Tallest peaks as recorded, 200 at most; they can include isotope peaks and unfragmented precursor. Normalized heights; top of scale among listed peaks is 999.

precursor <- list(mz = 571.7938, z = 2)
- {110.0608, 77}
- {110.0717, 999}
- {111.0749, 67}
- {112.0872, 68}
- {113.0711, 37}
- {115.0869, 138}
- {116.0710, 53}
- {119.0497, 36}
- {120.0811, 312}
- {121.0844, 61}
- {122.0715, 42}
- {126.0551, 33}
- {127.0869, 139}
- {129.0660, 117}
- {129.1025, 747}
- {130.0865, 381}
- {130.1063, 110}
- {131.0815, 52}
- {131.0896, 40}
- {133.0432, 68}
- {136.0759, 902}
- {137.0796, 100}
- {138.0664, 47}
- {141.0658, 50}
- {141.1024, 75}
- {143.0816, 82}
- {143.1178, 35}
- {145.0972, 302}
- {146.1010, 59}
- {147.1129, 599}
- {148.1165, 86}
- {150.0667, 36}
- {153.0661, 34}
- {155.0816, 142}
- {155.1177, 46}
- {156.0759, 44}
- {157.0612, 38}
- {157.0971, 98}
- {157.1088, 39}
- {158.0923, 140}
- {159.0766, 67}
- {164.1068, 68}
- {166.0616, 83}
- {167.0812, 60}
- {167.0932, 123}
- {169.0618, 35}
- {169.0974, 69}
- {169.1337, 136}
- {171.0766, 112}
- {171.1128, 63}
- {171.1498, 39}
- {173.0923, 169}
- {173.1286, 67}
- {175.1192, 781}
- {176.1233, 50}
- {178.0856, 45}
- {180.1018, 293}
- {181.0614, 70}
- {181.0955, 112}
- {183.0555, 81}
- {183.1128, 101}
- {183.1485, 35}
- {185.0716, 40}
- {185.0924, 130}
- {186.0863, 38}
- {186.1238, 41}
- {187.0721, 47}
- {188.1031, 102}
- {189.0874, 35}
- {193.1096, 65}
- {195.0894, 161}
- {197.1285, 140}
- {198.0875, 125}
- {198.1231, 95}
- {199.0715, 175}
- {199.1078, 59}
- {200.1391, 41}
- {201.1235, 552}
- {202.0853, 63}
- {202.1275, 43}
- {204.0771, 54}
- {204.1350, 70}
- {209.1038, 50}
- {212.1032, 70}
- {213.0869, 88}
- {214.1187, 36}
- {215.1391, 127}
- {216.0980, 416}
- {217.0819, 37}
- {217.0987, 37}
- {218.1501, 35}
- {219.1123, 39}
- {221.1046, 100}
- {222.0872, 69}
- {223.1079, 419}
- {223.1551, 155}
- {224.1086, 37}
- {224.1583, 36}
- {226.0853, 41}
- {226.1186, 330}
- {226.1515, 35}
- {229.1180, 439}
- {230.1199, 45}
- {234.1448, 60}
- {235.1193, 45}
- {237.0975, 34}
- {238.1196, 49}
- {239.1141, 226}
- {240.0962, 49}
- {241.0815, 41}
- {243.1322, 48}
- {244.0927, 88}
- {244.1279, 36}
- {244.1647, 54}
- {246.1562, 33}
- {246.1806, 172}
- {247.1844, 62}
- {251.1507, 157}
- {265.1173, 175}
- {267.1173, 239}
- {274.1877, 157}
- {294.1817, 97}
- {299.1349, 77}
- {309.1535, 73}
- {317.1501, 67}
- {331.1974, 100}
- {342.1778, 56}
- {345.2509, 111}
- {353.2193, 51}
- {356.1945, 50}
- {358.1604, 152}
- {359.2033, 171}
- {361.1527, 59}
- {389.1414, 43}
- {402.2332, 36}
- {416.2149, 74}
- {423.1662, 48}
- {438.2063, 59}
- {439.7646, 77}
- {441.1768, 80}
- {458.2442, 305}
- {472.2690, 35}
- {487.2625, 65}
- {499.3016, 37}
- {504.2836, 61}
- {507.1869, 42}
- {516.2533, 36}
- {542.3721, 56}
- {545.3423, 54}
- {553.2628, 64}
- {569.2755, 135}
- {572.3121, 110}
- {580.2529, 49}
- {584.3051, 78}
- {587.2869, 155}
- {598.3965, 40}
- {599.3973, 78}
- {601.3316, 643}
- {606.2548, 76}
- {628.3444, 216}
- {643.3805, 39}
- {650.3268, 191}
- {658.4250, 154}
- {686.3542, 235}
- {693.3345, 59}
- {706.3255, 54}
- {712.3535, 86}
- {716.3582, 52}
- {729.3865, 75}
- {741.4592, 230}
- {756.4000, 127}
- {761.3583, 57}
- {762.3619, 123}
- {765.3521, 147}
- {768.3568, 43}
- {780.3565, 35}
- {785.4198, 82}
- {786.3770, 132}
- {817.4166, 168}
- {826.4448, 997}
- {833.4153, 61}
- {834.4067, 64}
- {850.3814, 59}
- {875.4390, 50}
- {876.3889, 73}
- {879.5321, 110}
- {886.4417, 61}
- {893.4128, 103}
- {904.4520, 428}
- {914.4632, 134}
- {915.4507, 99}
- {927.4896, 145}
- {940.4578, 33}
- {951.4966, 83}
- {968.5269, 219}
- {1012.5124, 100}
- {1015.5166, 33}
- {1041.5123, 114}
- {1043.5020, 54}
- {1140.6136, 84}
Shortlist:
- NTTPQPSLER, secure, 99%
Precursor mass error: +0.3 ppm; Share of listed intensity explained: 16%; Backbone bonds with an ion: 6 of 9; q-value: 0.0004; Protein's organism: Spodoptera frugiperda; Observed mass: 1141.573 Da
Peak labels:
175.1192,y1
504.2836,y4
601.3316,y5
729.3865,y6
826.4448,y7
927.4896,y8
216.0980,b2
157.1088,y1-18
158.0923,y1-17
584.3051,y5-17
356.1945,y6-18(2+)
198.0875,b2-18
199.0715,b2-17
299.1349,b3-18
188.1031,a2
112.0872,Imm-R-17
176.1233,y1 iso1
217.0987,b2 iso1

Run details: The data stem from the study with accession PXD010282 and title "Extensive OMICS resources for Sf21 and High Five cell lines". Species listed for the study: Spodoptera frugiperda and Trichoplusia ni. Experimental condition: strain: Sf21; material: cells; extract: tryptic peptides, high pH reversed-phase prefractionated; method: MaxQuant Andromeda peak list, HCD FTMS. Digestion protease: trypsin. Fragment peaks have been charge-reduced to 1+ wherever their charge could be determined.